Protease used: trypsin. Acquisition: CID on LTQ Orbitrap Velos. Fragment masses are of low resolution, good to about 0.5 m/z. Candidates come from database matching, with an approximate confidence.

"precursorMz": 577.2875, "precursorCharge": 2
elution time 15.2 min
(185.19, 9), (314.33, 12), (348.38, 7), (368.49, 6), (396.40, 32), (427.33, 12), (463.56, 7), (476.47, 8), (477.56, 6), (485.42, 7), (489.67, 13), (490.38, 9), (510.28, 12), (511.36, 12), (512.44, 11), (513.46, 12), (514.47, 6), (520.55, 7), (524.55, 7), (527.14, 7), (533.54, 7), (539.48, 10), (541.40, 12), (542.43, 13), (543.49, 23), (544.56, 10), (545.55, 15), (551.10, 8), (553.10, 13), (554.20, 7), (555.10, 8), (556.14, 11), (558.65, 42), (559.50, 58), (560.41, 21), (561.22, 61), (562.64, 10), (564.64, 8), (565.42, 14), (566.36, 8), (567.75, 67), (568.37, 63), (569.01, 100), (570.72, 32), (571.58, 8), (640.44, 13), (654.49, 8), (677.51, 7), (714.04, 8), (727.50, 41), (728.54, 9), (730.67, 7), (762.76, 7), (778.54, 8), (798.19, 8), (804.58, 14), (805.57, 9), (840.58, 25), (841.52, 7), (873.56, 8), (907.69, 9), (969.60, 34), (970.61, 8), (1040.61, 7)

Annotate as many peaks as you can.
396.40 [y3 +DQK(+6)], 511.36 [y4 +D], 640.44 [y5 +E], 727.50 [y6 +S], 840.58 [y7 +L], 969.60 [y8 +E], 485.42 [y8²⁺], 1040.61 [y9 +A], 185.19 [b2 +IA], 314.33 [b3 +E], 427.33 [b4 +L], 873.56 [b8], 568.37 [p-H2O²⁺], 728.54 [y6+i], 841.52 [y7+i], 970.61 [y8+i]

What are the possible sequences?
IAELSEDDQK(+6)
Conf.: very high, 99%